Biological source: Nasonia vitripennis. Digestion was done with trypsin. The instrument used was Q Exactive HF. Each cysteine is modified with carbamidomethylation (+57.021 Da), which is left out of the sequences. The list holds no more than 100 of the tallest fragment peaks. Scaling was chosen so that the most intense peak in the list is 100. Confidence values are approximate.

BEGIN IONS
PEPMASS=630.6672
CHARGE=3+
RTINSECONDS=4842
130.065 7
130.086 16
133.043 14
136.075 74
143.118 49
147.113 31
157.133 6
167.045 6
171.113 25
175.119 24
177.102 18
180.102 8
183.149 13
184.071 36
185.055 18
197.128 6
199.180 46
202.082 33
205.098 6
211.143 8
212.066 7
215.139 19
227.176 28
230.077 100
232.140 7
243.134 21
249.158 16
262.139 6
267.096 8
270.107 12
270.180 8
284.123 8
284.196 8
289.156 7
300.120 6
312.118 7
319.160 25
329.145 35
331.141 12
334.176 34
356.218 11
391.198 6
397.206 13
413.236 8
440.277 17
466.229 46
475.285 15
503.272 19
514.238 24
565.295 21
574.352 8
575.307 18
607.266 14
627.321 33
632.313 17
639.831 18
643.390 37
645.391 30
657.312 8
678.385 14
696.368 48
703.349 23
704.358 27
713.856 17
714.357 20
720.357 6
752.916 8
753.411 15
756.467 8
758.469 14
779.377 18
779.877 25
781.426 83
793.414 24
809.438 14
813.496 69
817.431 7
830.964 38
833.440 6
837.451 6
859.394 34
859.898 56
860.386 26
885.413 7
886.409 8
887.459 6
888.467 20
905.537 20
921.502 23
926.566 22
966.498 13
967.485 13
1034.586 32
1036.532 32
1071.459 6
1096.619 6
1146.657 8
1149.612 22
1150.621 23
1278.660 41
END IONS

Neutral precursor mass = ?
1888.980 Da, i.e. (m/z − 1.00728) × 3.

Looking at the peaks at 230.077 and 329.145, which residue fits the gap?
The gap comes to 99.068. The residue that fits is valine (V), residue mass 99.068.

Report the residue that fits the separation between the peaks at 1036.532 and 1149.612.
Subtraction gives 113.080, which matches the residue mass of leucine or isoleucine (L/I) (113.084).

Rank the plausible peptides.
NDVGLIELDKDIVFGDK 0.99

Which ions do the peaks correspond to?
m/z 147.113: y1
m/z 262.139: y2
m/z 319.160: y3
m/z 466.229: y4
m/z 565.295: y5
m/z 678.385: y6
m/z 793.414: y7
m/z 397.206: y7(2+)
m/z 921.502: y8
m/z 1036.532: y9
m/z 1149.612: y10
m/z 575.307: y10(2+)
m/z 1278.660: y11
m/z 639.831: y11(2+)
m/z 696.368: y12(2+)
m/z 752.916: y13(2+)
m/z 781.426: y14(2+)
m/z 830.964: y15(2+)
m/z 888.467: y16(2+)
m/z 230.077: b2
m/z 329.145: b3
m/z 130.086: y1-17
m/z 212.066: b2-18
m/z 312.118: b3-17
m/z 202.082: a2
m/z 270.180: int VGL
m/z 284.196: int GLI
m/z 356.218: int LIE
m/z 413.236: int GLIE
m/z 1150.621: y10 13C
Likely interfering peptide: IGYLGIGQIIGR (2+), giving b2 171.113, y1 175.119, y2 232.140, b3 334.176, y6 643.390, y7 756.467, y8 813.496, y11 1146.657